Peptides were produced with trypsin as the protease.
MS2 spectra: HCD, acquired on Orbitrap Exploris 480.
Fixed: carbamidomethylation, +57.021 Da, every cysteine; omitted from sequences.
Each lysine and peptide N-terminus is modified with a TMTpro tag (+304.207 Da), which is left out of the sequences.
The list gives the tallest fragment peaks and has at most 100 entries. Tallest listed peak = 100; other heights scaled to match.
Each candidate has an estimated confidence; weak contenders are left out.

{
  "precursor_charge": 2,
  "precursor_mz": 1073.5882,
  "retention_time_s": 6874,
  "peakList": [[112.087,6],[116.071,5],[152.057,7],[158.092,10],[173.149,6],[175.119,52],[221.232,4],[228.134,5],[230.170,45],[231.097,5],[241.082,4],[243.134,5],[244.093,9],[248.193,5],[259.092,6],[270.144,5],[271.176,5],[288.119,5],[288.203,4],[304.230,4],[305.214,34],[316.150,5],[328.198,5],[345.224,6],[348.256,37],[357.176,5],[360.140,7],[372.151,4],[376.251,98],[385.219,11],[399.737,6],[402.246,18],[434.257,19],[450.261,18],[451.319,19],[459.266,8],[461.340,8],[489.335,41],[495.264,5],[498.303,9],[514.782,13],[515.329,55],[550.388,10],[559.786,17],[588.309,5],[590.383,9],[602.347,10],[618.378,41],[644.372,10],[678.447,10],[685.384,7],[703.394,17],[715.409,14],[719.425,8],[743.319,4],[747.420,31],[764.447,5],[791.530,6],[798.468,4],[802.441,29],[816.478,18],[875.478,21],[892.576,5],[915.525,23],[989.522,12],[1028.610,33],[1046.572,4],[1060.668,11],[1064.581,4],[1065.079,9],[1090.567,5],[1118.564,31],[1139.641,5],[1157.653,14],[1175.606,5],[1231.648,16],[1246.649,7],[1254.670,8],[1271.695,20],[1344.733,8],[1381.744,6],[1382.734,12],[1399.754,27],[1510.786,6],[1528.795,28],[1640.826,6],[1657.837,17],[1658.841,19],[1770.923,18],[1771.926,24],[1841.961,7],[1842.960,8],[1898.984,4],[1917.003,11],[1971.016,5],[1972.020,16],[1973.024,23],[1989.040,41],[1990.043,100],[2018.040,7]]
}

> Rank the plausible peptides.
ALEEQNELLSAELGGLR
Est. probability: 99%

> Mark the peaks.
175.119 is y1 | 288.203 is y2 | 345.224 is y3 | 402.246 is y4 | 515.329 is y5 | 644.372 is y6 | 715.409 is y7 | 802.441 is y8 | 915.525 is y9 | 1028.610 is y10 | 1157.653 is y11 | 1271.695 is y12 | 1399.754 is y13 | 1528.795 is y14 | 1657.837 is y15 | 1770.923 is y16 | 376.251 is b1 | 489.335 is b2 | 618.378 is b3 | 747.420 is b4 | 875.478 is b5 | 989.522 is b6 | 1118.564 is b7 | 1231.648 is b8 | 1344.733 is b9 | 158.092 is y1-NH3 | 271.176 is y2-NH3 | 328.198 is y3-NH3 | 385.219 is y4-NH3 | 498.303 is y5-NH3 | 1139.641 is y11-H2O | 1254.670 is y12-NH3 | 1381.744 is y13-H2O | 1382.734 is y13-NH3 | 1510.786 is y14-H2O | 348.256 is a1 | 461.340 is a2 | 590.383 is a3 | 719.425 is a4 | 1090.567 is a7 | 1064.581 is p-H2O^2 | 1065.079 is p-NH3^2 | 228.134 is int. LGG | 231.097 is int. EE-CO | 241.082 is int. EE-H2O | 243.134 is int. LE | 244.093 is int. NE | 259.092 is int. EE | 288.119 is int. SAE | 357.176 is int. NEL | 372.151 is int. EQN | 112.087 is imm(R-NH3) | 305.214 is intact tag | 1658.841 is y15 isotope | 1771.926 is y16 isotope
Another precursor seems to contribute: EPATITEEAVSIDVTQGDPATLQVK [z=3] - 451.319 is y1 | 550.388 is y2 | 602.347 is b3 | 678.447 is y3 | 703.394 is b4 | 791.530 is y4 | 816.478 is b5 | 892.576 is y5 | 1046.572 is b7 | 1060.668 is y7 | 1175.606 is b8 | 1246.649 is b9 | 1989.040 is b16